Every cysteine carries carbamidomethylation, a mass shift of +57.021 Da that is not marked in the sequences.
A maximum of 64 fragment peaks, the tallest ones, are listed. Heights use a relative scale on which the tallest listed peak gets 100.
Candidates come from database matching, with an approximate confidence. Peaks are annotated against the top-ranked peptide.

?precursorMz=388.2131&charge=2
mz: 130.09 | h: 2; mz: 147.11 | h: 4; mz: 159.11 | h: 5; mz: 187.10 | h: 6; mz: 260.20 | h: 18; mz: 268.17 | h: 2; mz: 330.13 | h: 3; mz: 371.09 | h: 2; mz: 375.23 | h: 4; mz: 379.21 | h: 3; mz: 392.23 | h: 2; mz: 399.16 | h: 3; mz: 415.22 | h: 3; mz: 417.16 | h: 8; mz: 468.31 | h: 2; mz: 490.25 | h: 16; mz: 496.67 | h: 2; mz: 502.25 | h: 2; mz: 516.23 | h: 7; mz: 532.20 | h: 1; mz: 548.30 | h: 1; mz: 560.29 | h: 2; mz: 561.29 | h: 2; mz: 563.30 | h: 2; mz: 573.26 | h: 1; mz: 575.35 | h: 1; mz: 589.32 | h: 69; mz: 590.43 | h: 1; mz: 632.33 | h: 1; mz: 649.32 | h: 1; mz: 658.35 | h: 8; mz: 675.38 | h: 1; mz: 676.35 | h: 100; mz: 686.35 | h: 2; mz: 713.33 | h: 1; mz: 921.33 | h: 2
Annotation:
* 130.09 = y1-17
* 147.11 = y1
* 159.11 = a2
* 187.10 = b2
* 260.20 = y2
* 268.17 = b3-18
* 330.13 = internal VDD
* 375.23 = y3
* 379.21 = prec-18^2
* 417.16 = internal SVDD
* 490.25 = y4
* 516.23 = b5
* 589.32 = y5
* 676.35 = y6
Candidates, best first: {"VSVDDLK": "almost certain, 99%"}
Mods: none; Theoretical neutral mass: 774.4123 Da; Error: -0.9 ppm; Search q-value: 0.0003; Precursor neutral mass: 774.412 Da; Stretches of unproven order: none

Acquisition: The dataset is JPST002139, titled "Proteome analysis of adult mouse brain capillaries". The sample was prepared from Mus musculus. Proteins were proteolysed with trypsin. Analysis was carried out on TripleTOF 5600.